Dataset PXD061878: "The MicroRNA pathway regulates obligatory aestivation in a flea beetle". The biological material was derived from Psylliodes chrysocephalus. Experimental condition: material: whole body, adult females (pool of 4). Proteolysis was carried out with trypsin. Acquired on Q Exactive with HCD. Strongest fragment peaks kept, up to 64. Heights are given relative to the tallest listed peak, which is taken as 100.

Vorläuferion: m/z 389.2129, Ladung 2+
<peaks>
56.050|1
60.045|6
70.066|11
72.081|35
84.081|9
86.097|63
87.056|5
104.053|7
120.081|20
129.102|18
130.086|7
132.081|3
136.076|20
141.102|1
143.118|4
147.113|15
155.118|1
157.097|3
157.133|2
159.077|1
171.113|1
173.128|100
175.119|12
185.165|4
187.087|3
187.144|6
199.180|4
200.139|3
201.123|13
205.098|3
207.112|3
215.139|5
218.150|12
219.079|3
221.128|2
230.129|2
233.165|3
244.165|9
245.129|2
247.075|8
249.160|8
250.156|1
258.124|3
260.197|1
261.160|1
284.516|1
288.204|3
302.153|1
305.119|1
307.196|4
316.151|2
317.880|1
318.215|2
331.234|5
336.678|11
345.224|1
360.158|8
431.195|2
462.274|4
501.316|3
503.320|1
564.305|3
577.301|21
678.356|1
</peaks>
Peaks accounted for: 60.045 [a1+], 84.081 [Imm-K-NH3], 86.097 [Imm-L/I], 104.053 [Imm-M], 129.102 [y1-H2O+], 130.086 [y1-NH3+], 147.113 [y1+], 173.128 [a2+], 200.139 [y2-H2O+], 201.123 [b2+], 218.150 [y2+], 219.079 [int(DM-CO)], 245.129 [int(ML)], 247.075 [int(DM)], 316.151 [b3+], 331.234 [y3+], 360.158 [int(LDM)], 431.195 [int(DMLA)], 462.274 [y4+], 577.301 [y5+]
Ranking:
* SLDMLAK (confidence 98%)
Calculated mass: 776.4102 Da
Intensity explained: 59%
Backbone bonds with an ion: 5 of 6
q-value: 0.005
Protein: Chaperonin (PSYICH_LOCUS12621, A0A9P0D070)
Protein positions: 300-306
Precursor neutral mass: 776.411 Da
Order not shown by the fragments: S1-L2